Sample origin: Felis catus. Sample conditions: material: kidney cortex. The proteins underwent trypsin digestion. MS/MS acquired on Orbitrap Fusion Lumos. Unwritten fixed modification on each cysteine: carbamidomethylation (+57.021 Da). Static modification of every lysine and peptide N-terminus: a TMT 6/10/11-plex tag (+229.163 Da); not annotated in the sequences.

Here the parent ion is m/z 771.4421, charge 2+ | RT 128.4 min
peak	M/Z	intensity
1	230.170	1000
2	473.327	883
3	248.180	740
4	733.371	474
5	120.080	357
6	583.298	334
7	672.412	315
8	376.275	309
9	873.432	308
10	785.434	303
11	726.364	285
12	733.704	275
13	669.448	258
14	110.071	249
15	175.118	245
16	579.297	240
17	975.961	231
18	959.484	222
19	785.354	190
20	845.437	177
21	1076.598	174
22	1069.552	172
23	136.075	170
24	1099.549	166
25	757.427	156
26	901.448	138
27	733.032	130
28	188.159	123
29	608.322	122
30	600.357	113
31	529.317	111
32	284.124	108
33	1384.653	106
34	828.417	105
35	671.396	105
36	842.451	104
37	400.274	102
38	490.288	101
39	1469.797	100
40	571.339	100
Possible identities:
#1 YGEFFPVPK (very strong, 99%)
Calculated mass: 1540.8695 Da
Error: +0.1 ppm
Protein's organism: Felis catus
Neutral mass: 1540.870 Da
Stretches of unproven order: Y1-E3, P6-V7
Annotation: 120.080 -> F immonium; 136.075 -> Y immonium; 230.170 -> cleaved tag; 376.275 -> y1; 473.327 -> y2; 579.297 -> b3; 669.448 -> y4; 726.364 -> b4; 845.437 -> a5; 873.432 -> b5; 1069.552 -> b7